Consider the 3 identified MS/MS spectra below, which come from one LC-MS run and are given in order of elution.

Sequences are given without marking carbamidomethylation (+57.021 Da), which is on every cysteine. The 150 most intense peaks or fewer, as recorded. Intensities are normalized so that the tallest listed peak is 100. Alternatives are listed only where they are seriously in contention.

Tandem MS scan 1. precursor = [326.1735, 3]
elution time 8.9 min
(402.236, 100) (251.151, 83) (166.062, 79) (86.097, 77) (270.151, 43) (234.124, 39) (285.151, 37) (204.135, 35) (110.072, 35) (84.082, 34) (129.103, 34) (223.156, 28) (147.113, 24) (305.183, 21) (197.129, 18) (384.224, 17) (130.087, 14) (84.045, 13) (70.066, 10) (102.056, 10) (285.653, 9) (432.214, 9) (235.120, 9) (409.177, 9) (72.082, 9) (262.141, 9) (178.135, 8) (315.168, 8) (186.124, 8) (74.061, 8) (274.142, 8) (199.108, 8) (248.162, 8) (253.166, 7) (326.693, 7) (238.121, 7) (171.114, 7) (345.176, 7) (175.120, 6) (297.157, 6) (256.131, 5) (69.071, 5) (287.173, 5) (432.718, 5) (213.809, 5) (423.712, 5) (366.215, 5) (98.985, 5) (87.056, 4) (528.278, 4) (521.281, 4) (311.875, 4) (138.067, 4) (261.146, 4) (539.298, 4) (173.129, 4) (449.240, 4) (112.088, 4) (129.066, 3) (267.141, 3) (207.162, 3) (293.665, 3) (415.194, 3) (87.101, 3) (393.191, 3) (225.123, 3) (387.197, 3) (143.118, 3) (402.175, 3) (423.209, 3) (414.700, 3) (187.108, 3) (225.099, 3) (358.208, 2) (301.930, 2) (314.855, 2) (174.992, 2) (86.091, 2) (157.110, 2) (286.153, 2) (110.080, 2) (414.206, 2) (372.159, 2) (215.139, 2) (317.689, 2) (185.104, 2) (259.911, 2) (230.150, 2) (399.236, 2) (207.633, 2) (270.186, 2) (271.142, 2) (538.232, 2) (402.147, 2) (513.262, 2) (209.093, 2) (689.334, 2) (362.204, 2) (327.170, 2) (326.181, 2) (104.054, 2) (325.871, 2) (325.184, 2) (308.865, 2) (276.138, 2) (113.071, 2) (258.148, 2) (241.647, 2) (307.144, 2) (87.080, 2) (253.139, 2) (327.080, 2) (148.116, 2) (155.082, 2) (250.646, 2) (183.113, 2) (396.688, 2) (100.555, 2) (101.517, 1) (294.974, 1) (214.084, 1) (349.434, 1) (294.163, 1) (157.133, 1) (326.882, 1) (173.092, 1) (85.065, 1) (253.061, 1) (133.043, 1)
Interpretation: IREESNTK (confidence 99%)
Annotated peaks: 147.11 -> y1, 74.06 -> y1²⁺, 248.16 -> y2, 362.20 -> y3, 449.24 -> y4, 225.12 -> y4²⁺, 432.21 -> y7²⁺, 399.24 -> b3, 528.28 -> b4, 129.10 -> y1-H2O, 130.09 -> y1-NH3, 230.15 -> y2-H2O, 345.18 -> y3-NH3, 173.09 -> y3-NH3²⁺, 423.21 -> y7-H2O²⁺, 253.17 -> b2-NH3, 256.13 -> b4-NH3²⁺, 84.05 -> imm. E-H2O, 84.08 -> imm. K-NH3, 86.10 -> imm. L/I, 87.06 -> imm. N, 102.06 -> imm. E, 112.09 -> imm. R-NH3, 87.10 -> imm. L/I 13C, 148.12 -> y1 13C, 432.72 -> y7²⁺ 13C

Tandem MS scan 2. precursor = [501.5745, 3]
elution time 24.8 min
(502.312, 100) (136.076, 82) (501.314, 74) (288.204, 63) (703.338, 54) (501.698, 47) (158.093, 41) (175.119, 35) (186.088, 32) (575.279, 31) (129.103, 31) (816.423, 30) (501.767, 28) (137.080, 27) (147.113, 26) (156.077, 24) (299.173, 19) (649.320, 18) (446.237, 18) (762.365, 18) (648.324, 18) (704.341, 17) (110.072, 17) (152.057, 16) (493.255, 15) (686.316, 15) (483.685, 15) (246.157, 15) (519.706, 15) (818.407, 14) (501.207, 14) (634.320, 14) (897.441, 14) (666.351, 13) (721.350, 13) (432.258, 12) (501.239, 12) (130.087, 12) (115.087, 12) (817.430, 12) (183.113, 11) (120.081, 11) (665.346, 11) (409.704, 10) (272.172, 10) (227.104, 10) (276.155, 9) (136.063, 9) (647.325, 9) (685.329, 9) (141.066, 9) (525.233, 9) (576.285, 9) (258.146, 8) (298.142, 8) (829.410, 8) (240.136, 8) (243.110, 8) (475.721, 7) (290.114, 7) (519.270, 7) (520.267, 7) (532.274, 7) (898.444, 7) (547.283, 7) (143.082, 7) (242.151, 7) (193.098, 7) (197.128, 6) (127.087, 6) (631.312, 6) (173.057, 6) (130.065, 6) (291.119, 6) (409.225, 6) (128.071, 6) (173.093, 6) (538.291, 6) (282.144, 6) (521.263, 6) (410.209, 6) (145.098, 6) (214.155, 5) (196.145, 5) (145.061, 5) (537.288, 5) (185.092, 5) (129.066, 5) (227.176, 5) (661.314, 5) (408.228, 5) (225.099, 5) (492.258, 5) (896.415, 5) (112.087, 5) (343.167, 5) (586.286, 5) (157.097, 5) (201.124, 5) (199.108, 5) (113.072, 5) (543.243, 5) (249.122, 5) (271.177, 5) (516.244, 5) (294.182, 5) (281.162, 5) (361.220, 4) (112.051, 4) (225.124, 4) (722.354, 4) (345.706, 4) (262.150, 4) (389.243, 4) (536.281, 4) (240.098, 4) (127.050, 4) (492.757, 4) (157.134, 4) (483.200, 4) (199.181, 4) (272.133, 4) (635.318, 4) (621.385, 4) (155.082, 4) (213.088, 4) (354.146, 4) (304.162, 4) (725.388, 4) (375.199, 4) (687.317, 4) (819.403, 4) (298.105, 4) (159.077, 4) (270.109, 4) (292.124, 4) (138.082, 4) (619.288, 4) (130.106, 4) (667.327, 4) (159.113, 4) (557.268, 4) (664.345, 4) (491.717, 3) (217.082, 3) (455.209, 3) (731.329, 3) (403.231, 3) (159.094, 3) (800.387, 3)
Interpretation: AAPEASGTPSSDAVSR (confidence 99%)
Annotated peaks: 175.12 -> y1, 262.15 -> y2, 361.22 -> y3, 432.26 -> y4, 547.28 -> y5, 634.32 -> y6, 721.35 -> y7, 818.41 -> y8, 409.70 -> y8²⁺, 143.08 -> b2, 240.14 -> b3, 158.09 -> y1-NH3, 703.34 -> y7-H2O, 800.39 -> y8-H2O, 115.09 -> a2, 112.09 -> imm. R-NH3, 159.09 -> y1-NH3 13C, 410.21 -> y8²⁺ 13C, 635.32 -> y6 13C, 704.34 -> y7-H2O 13C, 722.35 -> y7 13C, 819.40 -> y8 13C

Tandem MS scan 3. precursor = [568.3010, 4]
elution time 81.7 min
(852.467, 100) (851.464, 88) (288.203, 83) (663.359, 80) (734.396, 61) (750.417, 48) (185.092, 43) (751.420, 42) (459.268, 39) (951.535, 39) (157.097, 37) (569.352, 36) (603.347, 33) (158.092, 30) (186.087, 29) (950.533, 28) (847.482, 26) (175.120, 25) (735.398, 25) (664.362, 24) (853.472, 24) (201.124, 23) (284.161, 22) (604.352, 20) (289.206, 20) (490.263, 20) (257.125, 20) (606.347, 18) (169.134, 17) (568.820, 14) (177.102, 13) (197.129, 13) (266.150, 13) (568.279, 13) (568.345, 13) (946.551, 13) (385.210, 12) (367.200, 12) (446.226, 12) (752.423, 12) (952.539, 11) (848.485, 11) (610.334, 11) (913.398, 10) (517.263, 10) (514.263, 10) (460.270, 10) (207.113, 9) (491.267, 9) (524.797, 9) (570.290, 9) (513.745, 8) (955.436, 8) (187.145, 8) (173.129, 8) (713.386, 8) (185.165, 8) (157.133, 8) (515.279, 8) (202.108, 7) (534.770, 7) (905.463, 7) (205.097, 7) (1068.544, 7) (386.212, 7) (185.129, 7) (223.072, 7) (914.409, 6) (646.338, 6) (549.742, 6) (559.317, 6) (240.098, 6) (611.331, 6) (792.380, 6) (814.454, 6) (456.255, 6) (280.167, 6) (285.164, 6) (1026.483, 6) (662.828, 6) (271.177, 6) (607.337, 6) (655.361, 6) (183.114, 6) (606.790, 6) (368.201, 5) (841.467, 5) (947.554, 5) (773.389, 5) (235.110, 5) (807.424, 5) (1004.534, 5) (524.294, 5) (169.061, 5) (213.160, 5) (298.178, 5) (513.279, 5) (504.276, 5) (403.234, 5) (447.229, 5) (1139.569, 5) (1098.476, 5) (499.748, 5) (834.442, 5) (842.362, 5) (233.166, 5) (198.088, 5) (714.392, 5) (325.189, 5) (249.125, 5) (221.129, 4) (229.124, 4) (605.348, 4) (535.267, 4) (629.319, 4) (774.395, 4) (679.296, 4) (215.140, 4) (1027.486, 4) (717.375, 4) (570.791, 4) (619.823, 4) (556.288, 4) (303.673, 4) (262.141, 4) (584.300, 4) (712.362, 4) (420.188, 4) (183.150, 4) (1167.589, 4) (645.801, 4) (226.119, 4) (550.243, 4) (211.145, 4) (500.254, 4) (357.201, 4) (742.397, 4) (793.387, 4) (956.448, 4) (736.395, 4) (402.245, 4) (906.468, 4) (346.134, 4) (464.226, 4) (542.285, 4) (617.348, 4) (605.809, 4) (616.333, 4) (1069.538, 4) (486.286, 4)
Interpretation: NAAYYSPHGHILVLAGFGNLR (confidence 99%)
Annotated peaks: 175.12 -> y1, 288.20 -> y2, 402.25 -> y3, 459.27 -> y4, 303.67 -> y5²⁺, 663.36 -> y6, 734.40 -> y7, 847.48 -> y8, 946.55 -> y9, 504.28 -> y18⁴⁺, 186.09 -> b2, 257.13 -> b3, 420.19 -> b4, 1098.48 -> b10, 549.74 -> b10²⁺, 662.83 -> b12²⁺, 712.36 -> b13²⁺, 271.18 -> y2-NH3, 646.34 -> y6-NH3, 717.38 -> y7-NH3, 169.06 -> b2-NH3, 240.10 -> b3-NH3, 158.09 -> a2, 542.29 -> int. PHGHI, 289.21 -> y2 13C, 460.27 -> y4 13C, 550.24 -> b10²⁺ 13C, 664.36 -> y6 13C, 735.40 -> y7 13C, 736.40 -> y7 13C2, 848.49 -> y8 13C, 947.55 -> y9 13C
Likely co-fragmented peptide: SPVTFLSDLR/2 at m/z 567.81, with 185.09 -> b2, 284.16 -> b3, 385.21 -> b4, 403.23 -> y3, 490.26 -> y4, 603.35 -> y5, 750.42 -> y6, 851.46 -> y7, 950.53 -> y8

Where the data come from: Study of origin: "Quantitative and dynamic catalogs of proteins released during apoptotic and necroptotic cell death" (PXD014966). The sample was sourced from Homo sapiens. Urea denaturation and sonication, DTT reduction, iodoacetamide alkylation, LysC/trypsin overnight digestion, C18 StageTip cleanup; label-free LC-MS/MS on Orbitrap instruments. Recorded for this sample: time: 3 h; method: label-free. Proteolysis was carried out with trypsin. Fragmentation: HCD.